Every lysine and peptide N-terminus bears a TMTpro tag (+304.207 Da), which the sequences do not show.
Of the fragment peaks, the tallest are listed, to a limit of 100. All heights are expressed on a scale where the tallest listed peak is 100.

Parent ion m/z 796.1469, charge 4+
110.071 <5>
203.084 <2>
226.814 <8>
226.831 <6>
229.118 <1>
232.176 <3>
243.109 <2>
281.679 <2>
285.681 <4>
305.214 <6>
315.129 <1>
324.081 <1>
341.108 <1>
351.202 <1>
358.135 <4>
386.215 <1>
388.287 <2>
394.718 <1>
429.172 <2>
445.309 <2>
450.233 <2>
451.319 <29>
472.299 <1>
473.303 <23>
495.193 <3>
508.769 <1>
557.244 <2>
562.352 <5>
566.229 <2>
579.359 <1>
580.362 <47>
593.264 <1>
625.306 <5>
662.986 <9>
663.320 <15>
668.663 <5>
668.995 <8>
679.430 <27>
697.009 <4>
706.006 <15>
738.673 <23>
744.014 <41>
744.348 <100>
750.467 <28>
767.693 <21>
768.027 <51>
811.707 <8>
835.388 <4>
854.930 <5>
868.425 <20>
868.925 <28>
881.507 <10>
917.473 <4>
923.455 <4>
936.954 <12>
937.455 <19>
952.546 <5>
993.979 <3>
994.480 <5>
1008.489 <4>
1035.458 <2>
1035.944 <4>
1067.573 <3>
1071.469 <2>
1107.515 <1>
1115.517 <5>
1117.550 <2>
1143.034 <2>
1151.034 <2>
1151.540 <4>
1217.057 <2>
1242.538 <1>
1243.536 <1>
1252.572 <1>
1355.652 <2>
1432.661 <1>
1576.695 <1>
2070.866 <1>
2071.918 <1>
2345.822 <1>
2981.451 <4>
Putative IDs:
  PAPMSEAEFRWEHNQDAMAVEK, probability 0.99
Monoisotopic mass: 3180.5618 Da
Error: -1.0 ppm
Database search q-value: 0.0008
Neutral mass: 3180.558 Da
Interpreted peaks: 744.348 [b16+++ M+1] | 768.027 [b17+++ M+1] | 580.362 [y2+] | 744.014 [b16+++] | 451.319 [y1+] | 868.925 [b12++ M+1] | 750.467 [y4+] | 679.430 [y3+] | 473.303 [b2+] | 767.693 [b17+++] | 868.425 [b12++] | 937.455 [b13++ M+1] | 663.320 [b14+++ M+1] | 936.954 [b13++] | 881.507 [y5+] | 662.986 [b14+++] | 305.214 [tag ion] | 110.071 [immonium H] | 994.480 [b14++ M+1] | 562.352 [y2-H2O+] | 1115.517 [b16++] | 952.546 [y6+] | 1151.540 [b17++ M+1] | 917.473 [b6+] | 358.135 [internal NQD] | 993.979 [b14++] | 495.193 [internal HNQD] | 1067.573 [y7+] | 1151.034 [b17++] | 281.679 [y2-H2O++] | 1117.550 [b8+] | 445.309 [a2+] | 429.172 [internal NQDA] | 243.109 [internal NQ] | 203.084 [internal AM] | 315.129 [internal QDA] | 229.118 [internal VE]

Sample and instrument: Peptides were produced with trypsin as the protease. Acquisition was done on Orbitrap Fusion Lumos.